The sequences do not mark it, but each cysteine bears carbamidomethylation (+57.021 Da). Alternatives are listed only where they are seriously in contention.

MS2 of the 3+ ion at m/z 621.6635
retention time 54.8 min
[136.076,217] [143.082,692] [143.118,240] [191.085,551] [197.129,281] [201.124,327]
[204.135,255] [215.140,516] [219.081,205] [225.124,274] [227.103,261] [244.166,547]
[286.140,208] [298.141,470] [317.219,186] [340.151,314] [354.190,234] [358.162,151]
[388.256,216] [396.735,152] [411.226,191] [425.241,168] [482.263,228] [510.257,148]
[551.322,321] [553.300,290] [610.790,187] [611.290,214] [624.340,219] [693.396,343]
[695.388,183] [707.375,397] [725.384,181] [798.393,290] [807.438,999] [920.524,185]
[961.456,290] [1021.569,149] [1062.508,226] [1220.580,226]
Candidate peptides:
1) SMPEALAAATINAAYALGK | very strong, 99%
PTMs: none; Matched intensity: 43%; Source protein: Probable imidazolonepropionase (AMDHD1, Q96NU7); Measured neutral mass: 1861.969 Da; Stretches of unproven order: S1-M2, P3-A9, G18-K19
Peaks accounted for: 136.076 Y immonium; 191.085 a2; 204.135 y2; 219.081 b2; 298.141 int(PEA); 317.219 y3; 388.256 y4; 411.226 int(PEAL); 482.263 int(PEALA); 551.322 y5; 553.300 int(PEALAA); 611.290 b6-H2O; 693.396 y7; 807.438 y8; 920.524 y9; 1021.569 y10

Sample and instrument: Sample source (organism): Homo sapiens. Fragmentation type: HCD.